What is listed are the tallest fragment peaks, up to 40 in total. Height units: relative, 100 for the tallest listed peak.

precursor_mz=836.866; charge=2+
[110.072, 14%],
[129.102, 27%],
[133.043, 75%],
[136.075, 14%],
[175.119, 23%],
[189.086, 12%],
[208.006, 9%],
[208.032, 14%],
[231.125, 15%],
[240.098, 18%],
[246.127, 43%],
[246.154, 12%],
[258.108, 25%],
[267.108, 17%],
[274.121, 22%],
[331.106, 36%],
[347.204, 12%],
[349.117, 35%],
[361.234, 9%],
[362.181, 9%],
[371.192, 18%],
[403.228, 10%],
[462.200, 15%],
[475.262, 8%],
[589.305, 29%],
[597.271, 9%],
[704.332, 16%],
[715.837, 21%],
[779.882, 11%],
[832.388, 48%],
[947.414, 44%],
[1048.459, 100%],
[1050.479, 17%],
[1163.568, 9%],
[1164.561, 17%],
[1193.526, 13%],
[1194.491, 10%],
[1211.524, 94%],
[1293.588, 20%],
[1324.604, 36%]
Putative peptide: TSC[Carbamidomethyl]LYTDQDNQTAR
Conf.: confident
Other contenders: nothing close
PTMs: carbamidomethylation on C3; Chemical formula: C66H105N21O28S; Monoisotopic mass: 1671.7159 Da; Cleavages seen: 12 of 13; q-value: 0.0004; Specificity: one end was not made by the enzyme; Residues the ladder does not order: T1-S2
Ions assigned:
[110.072, 14%] unassigned,
[129.102, 27%] unassigned,
[133.043, 75%] immonium C(cam),
[136.075, 14%] immonium Y,
[175.119, 23%] y1,
[189.086, 12%] b2,
[208.006, 9%] unassigned,
[208.032, 14%] unassigned,
[231.125, 15%] unassigned,
[240.098, 18%] unassigned,
[246.127, 43%] int C[Carbamidomethyl]L-CO,
[246.154, 12%] y2,
[258.108, 25%] unassigned,
[267.108, 17%] unassigned,
[274.121, 22%] int C[Carbamidomethyl]L,
[331.106, 36%] b3-H2O,
[347.204, 12%] y3,
[349.117, 35%] b3,
[361.234, 9%] unassigned,
[362.181, 9%] unassigned,
[371.192, 18%] unassigned,
[403.228, 10%] unassigned,
[462.200, 15%] b4,
[475.262, 8%] y4,
[589.305, 29%] y5,
[597.271, 9%] y10-H2O 2+,
[704.332, 16%] y6,
[715.837, 21%] unassigned,
[779.882, 11%] unassigned,
[832.388, 48%] y7,
[947.414, 44%] y8,
[1048.459, 100%] y9,
[1050.479, 17%] unassigned,
[1163.568, 9%] unassigned,
[1164.561, 17%] unassigned,
[1193.526, 13%] y10-H2O,
[1194.491, 10%] y10-NH3,
[1211.524, 94%] y10,
[1293.588, 20%] unassigned,
[1324.604, 36%] y11

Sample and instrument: Enzyme: trypsin. Instrument = Q Exactive; fragmentation = HCD.